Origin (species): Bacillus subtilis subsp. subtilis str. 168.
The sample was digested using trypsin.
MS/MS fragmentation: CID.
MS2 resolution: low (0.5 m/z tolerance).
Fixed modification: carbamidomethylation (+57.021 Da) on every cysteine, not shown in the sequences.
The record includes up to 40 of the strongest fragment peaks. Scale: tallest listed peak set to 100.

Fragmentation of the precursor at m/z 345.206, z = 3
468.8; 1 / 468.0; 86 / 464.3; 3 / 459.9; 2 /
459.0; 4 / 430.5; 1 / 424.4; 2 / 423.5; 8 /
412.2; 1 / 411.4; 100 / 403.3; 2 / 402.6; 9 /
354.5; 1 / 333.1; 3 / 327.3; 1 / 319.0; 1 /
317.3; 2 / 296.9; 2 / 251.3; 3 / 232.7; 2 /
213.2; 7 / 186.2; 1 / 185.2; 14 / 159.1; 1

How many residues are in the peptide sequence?
9 residues.

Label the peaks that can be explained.
317.3: y3 | 464.3: y4 | 232.7: y4++ | 411.4: y7++ | 468.0: y8++ | 213.2: b2 | 185.2: a2 | 402.6: y7-H2O++ or y7-NH3++

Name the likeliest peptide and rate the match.
  VLNDKFGIK: 99%

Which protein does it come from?
Glyceraldehyde-3-phosphate dehydrogenase 1 (gapA, P09124), residues 163 to 171.

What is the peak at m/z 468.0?
The ion at m/z 468.0 is y8++, corresponding to the last 8 residues (LNDKFGIK), charge 2+.

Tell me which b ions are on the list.
b2.